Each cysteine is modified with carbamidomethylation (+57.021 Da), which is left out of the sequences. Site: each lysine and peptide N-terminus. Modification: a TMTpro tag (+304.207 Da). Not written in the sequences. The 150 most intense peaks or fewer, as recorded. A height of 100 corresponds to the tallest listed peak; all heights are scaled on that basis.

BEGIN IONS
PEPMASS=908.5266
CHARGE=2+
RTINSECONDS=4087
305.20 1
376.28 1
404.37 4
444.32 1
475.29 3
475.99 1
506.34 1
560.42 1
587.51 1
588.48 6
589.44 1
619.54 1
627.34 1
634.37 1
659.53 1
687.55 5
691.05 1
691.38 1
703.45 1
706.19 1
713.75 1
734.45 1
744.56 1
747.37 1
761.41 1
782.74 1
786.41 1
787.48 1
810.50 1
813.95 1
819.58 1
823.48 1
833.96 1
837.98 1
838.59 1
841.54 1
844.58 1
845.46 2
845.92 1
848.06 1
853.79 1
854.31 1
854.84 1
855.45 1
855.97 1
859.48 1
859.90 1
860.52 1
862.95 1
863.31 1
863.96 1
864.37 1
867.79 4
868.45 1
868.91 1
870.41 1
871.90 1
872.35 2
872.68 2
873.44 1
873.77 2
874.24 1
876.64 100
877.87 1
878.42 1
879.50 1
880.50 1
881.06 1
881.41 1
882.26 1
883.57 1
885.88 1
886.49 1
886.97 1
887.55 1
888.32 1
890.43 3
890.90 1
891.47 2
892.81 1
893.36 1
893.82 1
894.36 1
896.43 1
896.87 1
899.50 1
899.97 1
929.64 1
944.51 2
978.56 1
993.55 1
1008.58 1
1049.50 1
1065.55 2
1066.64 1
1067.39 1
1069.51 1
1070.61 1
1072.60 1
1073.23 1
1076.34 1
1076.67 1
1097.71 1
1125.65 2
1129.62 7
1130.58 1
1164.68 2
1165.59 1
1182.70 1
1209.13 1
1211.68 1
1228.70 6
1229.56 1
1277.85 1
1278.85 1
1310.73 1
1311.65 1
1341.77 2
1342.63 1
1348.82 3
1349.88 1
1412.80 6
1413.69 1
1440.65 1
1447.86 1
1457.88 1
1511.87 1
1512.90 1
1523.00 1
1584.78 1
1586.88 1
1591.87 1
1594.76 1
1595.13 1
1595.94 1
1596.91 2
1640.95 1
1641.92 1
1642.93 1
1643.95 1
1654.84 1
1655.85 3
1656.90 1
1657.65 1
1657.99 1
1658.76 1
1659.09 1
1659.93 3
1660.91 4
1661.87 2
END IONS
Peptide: VAIVGQGPVGQM[Oxidation]ALR [near certain]
Theoretical neutral mass: 1815.0361 Da; Explained intensity: 20%; Cleavages seen: 6 of 14; Source protein: Putative Zinc-containing dehydrogenase (KY5_6962, A0A291QJI8); Protein's organism: Streptomyces formicae; Neutral mass: 1815.039 Da
Peak assignments: y9 (944.51); y11 (1129.62); y12 (1228.70); y13 (1341.77); y14 (1412.80); b1 (404.37); b2 (475.29); b3 (588.48); b4 (687.55); b9 (1125.65); b3 13C (589.44); y11 13C (1130.58); y12 13C (1229.56); y13 13C (1342.63); y14 13C (1413.69)

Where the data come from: Organism(s): Streptomyces formicae. Sample details: material: whole-cell biomass; medium: SFM agar; time: 5 days growth. Digestion protease: trypsin. Peptides were fragmented with CID and the spectra were recorded on Orbitrap Eclipse. Fragment tolerance: 0.5 m/z.